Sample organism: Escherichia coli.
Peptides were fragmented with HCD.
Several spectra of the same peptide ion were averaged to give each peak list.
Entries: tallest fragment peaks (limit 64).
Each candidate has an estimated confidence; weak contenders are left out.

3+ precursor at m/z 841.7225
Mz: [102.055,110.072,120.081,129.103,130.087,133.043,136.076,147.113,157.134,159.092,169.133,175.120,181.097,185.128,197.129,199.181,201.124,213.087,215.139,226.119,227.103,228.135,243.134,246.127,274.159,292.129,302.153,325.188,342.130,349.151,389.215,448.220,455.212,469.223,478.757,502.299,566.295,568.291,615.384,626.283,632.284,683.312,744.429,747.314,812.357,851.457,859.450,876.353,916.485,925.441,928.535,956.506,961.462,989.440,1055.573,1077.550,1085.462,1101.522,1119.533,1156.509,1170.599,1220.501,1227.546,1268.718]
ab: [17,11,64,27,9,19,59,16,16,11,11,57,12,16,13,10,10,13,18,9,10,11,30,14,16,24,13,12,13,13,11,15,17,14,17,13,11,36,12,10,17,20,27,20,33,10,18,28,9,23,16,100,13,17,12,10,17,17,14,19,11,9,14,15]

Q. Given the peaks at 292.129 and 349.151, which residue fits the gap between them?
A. They sit 57.022 apart, and that matches glycine (G) (residue mass 57.021).

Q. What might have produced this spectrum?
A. YQGVVGLEGDTLAAC[Carbamidomethyl]LEDYFM[Oxidation]R (99%)

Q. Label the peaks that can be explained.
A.
- 102.055: E immonium
- 120.081: F immonium
- 133.043: C(cam) immonium
- 136.076: Y immonium
- 175.120: y1
- 292.129: b2
- 349.151: b3
- 448.220: b4
- 469.223: y3
- 568.291: y4-CH4SO
- 632.284: y4
- 683.312: y5-CH4SO
- 747.314: y5
- 812.357: y6-CH4SO
- 876.353: y6
- 925.441: y7-CH4SO
- 989.440: y7
- 1085.462: y8-CH4SO
- 1101.522: b11-H2O
- 1119.533: b11
- 1156.509: y9-CH4SO
- 1220.501: y9
- 1227.546: y10-CH4SO

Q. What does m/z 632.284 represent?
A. The peak at m/z 632.284 is y4: the last 4 residues (YFMR), charge 1+.

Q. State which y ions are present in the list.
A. y1, y3, y4, y5, y6, y7 and y9.

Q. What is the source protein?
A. 33 kDa chaperonin (hslO, P0A6Y5), residues 125 to 146.

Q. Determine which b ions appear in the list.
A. b2, b3, b4 and b11.